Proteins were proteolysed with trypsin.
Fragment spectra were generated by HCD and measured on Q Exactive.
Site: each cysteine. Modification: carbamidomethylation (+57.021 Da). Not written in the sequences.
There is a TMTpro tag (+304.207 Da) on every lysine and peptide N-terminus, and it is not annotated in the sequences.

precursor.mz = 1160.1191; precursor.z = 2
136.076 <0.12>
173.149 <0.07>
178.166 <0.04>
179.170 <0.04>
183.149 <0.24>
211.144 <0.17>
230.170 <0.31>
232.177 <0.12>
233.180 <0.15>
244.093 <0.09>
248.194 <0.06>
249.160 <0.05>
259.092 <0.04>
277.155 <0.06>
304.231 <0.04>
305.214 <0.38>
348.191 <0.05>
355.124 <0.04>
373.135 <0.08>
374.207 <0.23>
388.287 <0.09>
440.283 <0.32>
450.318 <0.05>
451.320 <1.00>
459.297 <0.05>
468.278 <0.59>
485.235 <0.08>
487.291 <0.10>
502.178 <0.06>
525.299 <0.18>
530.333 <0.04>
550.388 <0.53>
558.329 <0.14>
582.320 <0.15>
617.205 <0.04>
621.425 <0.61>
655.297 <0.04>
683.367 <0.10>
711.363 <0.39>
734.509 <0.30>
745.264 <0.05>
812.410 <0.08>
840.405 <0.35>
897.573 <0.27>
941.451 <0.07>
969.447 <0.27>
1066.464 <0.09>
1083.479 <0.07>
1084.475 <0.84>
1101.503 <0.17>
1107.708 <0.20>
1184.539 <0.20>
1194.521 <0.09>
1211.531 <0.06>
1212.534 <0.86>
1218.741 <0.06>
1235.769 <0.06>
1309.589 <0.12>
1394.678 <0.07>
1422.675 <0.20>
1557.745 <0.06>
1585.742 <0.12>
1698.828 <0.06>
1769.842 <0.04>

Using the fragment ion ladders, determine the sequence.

Precursor at m/z 1160.1191 and 2+, hence neutral mass 2318.224 Da.

y series read C-terminus first; origin at water plus a proton (19.018):
y1 451.320: +432.302 = K(+304.21)
y2 550.388: +99.068 = V
y3 621.425: +71.037 = A
y4 734.509: +113.084 = L/I
y5 897.573: +163.064 = Y
y7 1107.708: +210.135 = a gap consistent with L/I + P
y8 1235.769: +128.061 = Q
MH+ exceeds the last y ion by 1083.46, corresponding to a gap of unknown composition

The b series goes from the N-terminus, and its starting value is a proton (1.007):
b1 468.278: +467.271 = Y with the terminal +304.21
b2 525.299: +57.021 = G
b3 582.320: +57.021 = G
b4 711.363: +129.043 = E
b5 840.405: +129.042 = E
b6 969.447: +129.042 = E
b7 1084.475: +115.028 = D
b8 1212.534: +128.059 = Q
b9 1309.589: +97.055 = P
b10 1422.675: +113.086 = L/I
b11 1585.742: +163.067 = Y
b12 1698.828: +113.086 = L/I
Delta (MH+ - H2O - last b): 602.39 = a gap of unknown composition

The match is YGGEEEDQPIYLAVK (calculated mass 2318.229 Da). Caveat: nothing in these steps tells L from I.

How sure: almost certain, 99%
Assignments: 451.320 (y1), 550.388 (y2), 621.425 (y3), 734.509 (y4), 897.573 (y5), 1107.708 (y7), 1235.769 (y8), 468.278 (b1), 525.299 (b2), 582.320 (b3), 711.363 (b4), 840.405 (b5), 969.447 (b6), 1084.475 (b7), 1212.534 (b8), 1309.589 (b9), 1422.675 (b10), 1585.742 (b11), 1698.828 (b12), 1769.842 (b13), 1218.741 (y8-NH3), 1066.464 (b7-H2O), 1194.521 (b8-H2O), 440.283 (a1), 683.367 (a4), 812.410 (a5), 941.451 (a6), 1184.539 (a8), 1394.678 (a10), 1557.745 (a11), 183.149 (internal PI-CO), 211.144 (internal PI), 244.093 (internal DQ), 249.160 (internal IY-CO), 259.092 (internal EE), 277.155 (internal IY), 348.191 (internal YLA), 355.124 (internal EDQ-H2O), 373.135 (internal EDQ), 374.207 (internal PIY), 487.291 (internal PIYL), 502.178 (internal EEDQ), 558.329 (internal PIYLA), 136.076 (immonium Y), 305.214 (cleaved tag)